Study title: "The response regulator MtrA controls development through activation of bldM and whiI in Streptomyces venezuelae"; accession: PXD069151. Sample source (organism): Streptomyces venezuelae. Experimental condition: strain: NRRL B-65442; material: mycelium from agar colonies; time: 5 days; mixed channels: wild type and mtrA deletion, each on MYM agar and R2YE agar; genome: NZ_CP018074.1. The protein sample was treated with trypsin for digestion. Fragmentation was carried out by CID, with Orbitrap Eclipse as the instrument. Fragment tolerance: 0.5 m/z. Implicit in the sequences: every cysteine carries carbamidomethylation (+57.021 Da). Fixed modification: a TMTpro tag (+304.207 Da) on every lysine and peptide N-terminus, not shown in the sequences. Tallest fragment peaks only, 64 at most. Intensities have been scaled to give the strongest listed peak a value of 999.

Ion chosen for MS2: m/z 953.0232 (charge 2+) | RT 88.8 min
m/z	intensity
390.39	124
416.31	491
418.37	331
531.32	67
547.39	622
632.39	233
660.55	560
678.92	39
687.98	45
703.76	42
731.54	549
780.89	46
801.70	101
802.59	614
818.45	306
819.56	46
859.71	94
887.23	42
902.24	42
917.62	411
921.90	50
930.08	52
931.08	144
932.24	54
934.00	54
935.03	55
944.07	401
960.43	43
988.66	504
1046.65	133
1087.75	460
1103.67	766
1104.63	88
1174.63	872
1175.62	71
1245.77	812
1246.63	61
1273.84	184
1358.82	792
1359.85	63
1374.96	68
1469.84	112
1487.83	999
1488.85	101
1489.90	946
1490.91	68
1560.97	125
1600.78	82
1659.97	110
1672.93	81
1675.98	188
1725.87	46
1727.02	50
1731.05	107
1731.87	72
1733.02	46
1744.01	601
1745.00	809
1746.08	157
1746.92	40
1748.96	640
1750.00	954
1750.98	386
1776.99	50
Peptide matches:
- LELAAGEVWTDAVAR, very high, 99%
PTMs: only the fixed ones
Calculated mass: 1904.0328 Da
Precursor error: -0.5 ppm
Intensity explained: 71%
Backbone bonds with an ion: 14 of 14
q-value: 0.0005
Taxon: Streptomyces venezuelae
Fragment assignments: 390.39 -> a1, 416.31 -> y4, 418.37 -> b1, 531.32 -> y5, 547.39 -> b2, 632.39 -> y6, 660.55 -> b3, 731.54 -> b4, 802.59 -> b5, 818.45 -> y7, 819.56 -> y7 isotope, 859.71 -> b6, 917.62 -> y8, 944.07 -> precursor-H2O++, 988.66 -> b7, 1046.65 -> y9, 1087.75 -> b8, 1103.67 -> y10, 1104.63 -> y10 isotope, 1174.63 -> y11, 1175.62 -> y11 isotope, 1245.77 -> y12, 1246.63 -> y12 isotope, 1273.84 -> b9, 1358.82 -> y13, 1359.85 -> y13 isotope, 1374.96 -> b10, 1469.84 -> y14-H2O, 1487.83 -> y14, 1488.85 -> y14 isotope, 1489.90 -> b11, 1490.91 -> b11 isotope, 1560.97 -> b12, 1659.97 -> b13, 1731.05 -> b14, 1731.87 -> b14 isotope